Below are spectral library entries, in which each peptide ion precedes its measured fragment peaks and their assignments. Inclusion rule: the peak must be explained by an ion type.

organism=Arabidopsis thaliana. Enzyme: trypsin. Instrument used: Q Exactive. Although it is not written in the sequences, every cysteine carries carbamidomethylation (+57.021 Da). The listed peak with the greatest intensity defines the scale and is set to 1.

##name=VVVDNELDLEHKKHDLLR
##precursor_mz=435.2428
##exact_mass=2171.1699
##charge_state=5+
#mass  INTENSITY  label
430.257  0.28  y10+++
455.291  0.15  y7++
468.600  1.00  y11+++
506.295  0.27  y12+++
516.321  0.23  y4
523.815  0.43  y8++
579.329  0.16  y9-H2O++
588.335  0.29  y9++
644.878  0.21  y10++
653.376  0.28  y5
702.389  0.49  y11++
781.472  0.27  y6
909.562  0.18  y7
$$$$
Confidence: 0.99

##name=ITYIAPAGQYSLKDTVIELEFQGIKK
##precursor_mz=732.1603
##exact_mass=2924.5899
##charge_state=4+
#mass  INTENSITY  label
360.189  0.12  b3-H2O
378.207  0.08  b3
720.445  0.15  y6
756.416  0.05  y20+++
788.767  0.75  y21+++
812.446  0.42  y22+++
849.484  0.21  y7
924.530  0.09  y16++
962.569  0.24  y8
1006.061  0.18  y17++
1073.595  0.07  y9-H2O
1091.612  0.42  y9
1098.601  0.33  y19++
1134.119  0.32  y20++
1173.635  0.09  y21-H2O++
1182.646  1.00  y21++
1204.695  0.40  y10
1209.158  0.05  y22-H2O++
1218.165  0.52  y22++
1274.699  0.11  y23++
1303.765  0.09  y11
1519.836  0.20  y13
1647.936  0.13  y14
1848.043  0.06  y16
$$$$
Confidence: 0.99